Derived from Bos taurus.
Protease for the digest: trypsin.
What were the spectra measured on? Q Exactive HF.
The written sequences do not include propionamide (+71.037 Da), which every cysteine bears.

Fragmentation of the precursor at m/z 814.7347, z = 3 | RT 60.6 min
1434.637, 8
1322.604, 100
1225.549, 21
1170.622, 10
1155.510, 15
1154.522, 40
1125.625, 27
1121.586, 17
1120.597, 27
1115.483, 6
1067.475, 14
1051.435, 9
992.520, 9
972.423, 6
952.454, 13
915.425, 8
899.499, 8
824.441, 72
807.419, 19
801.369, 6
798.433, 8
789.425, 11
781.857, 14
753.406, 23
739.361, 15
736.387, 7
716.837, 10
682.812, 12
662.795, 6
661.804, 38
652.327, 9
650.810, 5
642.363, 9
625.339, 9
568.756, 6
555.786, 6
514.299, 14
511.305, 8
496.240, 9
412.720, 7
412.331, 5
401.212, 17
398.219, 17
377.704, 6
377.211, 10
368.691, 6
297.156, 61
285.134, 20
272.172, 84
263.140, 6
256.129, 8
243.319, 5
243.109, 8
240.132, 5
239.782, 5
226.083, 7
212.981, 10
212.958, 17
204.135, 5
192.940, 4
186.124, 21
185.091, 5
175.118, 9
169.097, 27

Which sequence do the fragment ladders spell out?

For the precursor at m/z 814.7347 in charge state 3+, the neutral mass is 2441.182 Da.

Reading the y ions from the C-terminus, with water plus a proton (19.018) as the start:
y1 175.118: +156.100 = R
y2 272.172: +97.054 = P
y3 401.212: +129.040 = E
y4 514.299: +113.087 = L/I
y5 642.363: +128.064 = Q
y6 789.425: +147.062 = F
y7 952.454: +163.029 = M(+31.99)
y8 1067.475: +115.021 = D
y9 1154.522: +87.047 = S
y10 1225.549: +71.027 = A
y11 1322.604: +97.055 = P
What remains between the final y ion and the whole peptide (MH+)? 1119.59 = an unresolved gap

b series, read from the N-terminus, beginning at a proton (1.007):
b2 285.134: +284.127 = possibly F + H (order not shown)
b3 398.219: +113.085 = L/I
b4 511.305: +113.086 = L/I
b5 625.339: +114.034 = N
b6 753.406: +128.067 = Q
b7 824.441: +71.035 = A
b9 992.520: +168.079 = possibly A + P (order not shown)
b10 1120.597: +128.077 = Q

These steps get as far as [284.127 Da]LLNQA[168.079 Da]QPASDM(+31.99)FQLEPR, leaving the gaps open. L stands for leucine or isoleucine, which have the same mass.

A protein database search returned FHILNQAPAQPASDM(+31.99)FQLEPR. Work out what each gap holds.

FH weighs 284.127, for the gap of 284.127.
PA weighs 168.090, for the gap of 168.079.
Whole peptide: calculated 2441.180 Da, measured 2441.182.

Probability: 90%
Fragment matches: 169.097 int. AP, 175.118 y1, 240.132 int. APA, 243.109 int. NQ, 256.129 int. PAS, 272.172 y2, 285.134 b2, 297.156 int. QAP, 368.691 b6-NH3²⁺, 377.211 b6²⁺, 398.219 b3, 401.212 y3, 412.720 b7²⁺, 511.305 b4, 514.299 y4, 568.756 y9-H2O²⁺, 625.339 b5, 642.363 y5, 661.804 y11²⁺, 716.837 y12-H2O²⁺, 736.387 b6-NH3, 753.406 b6, 789.425 y6, 801.369 y14-NH3²⁺, 807.419 b7-NH3, 824.441 b7, 952.454 y7, 992.520 b9, 1067.475 y8, 1120.597 b10, 1154.522 y9, 1225.549 y10, 1322.604 y11